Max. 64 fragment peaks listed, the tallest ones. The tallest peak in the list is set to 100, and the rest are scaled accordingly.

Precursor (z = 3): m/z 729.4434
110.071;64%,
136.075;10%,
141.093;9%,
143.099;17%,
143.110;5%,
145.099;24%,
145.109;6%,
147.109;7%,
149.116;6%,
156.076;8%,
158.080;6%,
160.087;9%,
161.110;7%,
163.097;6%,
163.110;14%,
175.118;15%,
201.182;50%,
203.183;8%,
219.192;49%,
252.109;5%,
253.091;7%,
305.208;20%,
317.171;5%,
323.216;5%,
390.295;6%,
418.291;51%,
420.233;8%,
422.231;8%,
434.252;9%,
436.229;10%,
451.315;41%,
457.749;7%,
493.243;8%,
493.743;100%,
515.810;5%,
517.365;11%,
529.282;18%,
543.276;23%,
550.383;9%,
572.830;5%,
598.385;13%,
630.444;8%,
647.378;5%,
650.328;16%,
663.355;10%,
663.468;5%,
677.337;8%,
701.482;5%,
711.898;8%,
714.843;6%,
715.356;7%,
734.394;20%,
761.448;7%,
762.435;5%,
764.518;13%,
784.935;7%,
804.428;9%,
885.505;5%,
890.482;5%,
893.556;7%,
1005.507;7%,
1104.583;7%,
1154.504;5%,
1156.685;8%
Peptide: (+304.21)-IVLAGAGGVNHETLVK(+304.21)
Assignment confidence: very high, 99%
PTMs: an iTRAQ 8-plex tag on the N-terminus and an iTRAQ 8-plex tag on K16; Chemical formula: C84[13C]14H168N26[15N]2O27; Bond coverage: 11 of 15; Taxon: Penaeus vannamei; Order not shown by the fragments: G5-V9
Assigned peaks: 110.071 imm(H), 390.295 a1, 418.291 b1, 451.315 y1, 515.810 y6^2, 517.365 b2, 550.383 y2, 572.830 y7^2, 630.444 b3, 647.378 b11^2, 663.468 y3, 701.482 b4, 711.898 b12^2, 764.518 y4, 893.556 y5, 1156.685 b10

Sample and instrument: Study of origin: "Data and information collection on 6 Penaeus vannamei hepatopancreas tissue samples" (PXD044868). The analysed material came from Penaeus vannamei. Experimental condition: material: hepatopancreas; treatment: white spot syndrome virus infection; time: 12 h post infection. Enzyme: trypsin. The experiment used Q Exactive HF as its mass spectrometer.